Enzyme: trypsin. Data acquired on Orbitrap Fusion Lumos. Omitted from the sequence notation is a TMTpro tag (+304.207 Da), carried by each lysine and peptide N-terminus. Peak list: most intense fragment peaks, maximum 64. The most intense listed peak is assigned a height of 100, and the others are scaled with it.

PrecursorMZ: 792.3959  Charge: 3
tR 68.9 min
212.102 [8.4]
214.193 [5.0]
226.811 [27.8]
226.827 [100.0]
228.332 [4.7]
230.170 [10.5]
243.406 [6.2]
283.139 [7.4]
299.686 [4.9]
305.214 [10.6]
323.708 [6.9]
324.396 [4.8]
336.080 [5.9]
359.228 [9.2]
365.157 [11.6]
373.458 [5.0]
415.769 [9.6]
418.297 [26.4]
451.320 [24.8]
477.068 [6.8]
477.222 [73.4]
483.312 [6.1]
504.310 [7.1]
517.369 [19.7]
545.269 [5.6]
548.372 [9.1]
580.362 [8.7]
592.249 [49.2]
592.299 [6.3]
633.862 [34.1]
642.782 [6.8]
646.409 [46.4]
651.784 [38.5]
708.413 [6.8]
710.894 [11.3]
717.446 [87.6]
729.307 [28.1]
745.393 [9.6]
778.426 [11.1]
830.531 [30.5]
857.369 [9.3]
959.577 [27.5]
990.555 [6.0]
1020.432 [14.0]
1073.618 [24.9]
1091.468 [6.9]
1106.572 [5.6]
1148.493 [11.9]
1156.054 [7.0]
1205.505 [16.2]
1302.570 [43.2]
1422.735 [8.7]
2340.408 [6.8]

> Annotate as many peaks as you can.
{"y(5)": 592.249, "y(6) +H": 729.307, "y(6) 2+": 365.157, "y(7) +Q": 857.369, "y(8) +Y": 1020.432, "y(9) +A": 1091.468, "y(10) +G": 1148.493, "y(11) +G": 1205.505, "y(12) +P": 1302.570, "y(12) 2+": 651.784, "b(1) +I": 418.297, "b(2) +V": 517.369, "b(3) +E": 646.409, "b(4) +A": 717.446, "b(5) +L": 830.531, "b(6) +E": 959.577, "b(7) +N": 1073.618, "y(12)-H2O 2+": 642.782, "int. NP": 212.102, "int. PGGA": 283.139, "whole tag": 305.214}

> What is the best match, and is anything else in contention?
IVEALENPGGAYQHNGMDR - 99%

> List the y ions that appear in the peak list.
y5, y6, y7, y8, y9, y10, y11 and y12.

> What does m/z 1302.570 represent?
The ion y(12) gives the peak at m/z 1302.570; it corresponds to the last 12 residues (PGGAYQHNGMDR), charge 1+.